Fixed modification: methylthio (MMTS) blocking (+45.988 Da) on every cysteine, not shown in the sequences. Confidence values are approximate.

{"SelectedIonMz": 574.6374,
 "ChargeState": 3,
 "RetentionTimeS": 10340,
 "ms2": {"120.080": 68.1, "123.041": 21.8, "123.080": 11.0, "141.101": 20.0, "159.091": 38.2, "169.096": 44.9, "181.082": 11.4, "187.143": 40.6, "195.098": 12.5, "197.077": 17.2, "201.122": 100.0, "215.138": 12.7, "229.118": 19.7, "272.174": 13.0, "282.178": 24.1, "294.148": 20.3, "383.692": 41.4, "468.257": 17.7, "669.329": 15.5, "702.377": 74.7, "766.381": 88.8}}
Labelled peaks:
F immonium	120.080
int(PA-CO)	141.101
W immonium	159.091
int(PA)	169.096
a2	201.122
b2	229.118
y2	294.148
y6++	383.692
y5	669.329
y6	766.381
Plausible peptides:
1. DLFPALWIPDLFM(+15.99)K - 0.90
PTMs: oxidation on M13
Explained intensity: 64%
Backbone bonds with an ion: 4 of 13
Precursor neutral mass: 1720.890 Da

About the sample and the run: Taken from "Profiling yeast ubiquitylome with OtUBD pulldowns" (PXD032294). Biological source: Saccharomyces cerevisiae. The sample: material: whole cell lysate, affinity pulldown eluate; medium: YPD; time: mid-exponential phase. Digest: trypsin. The mass spectrometer used for acquisition was Q Exactive.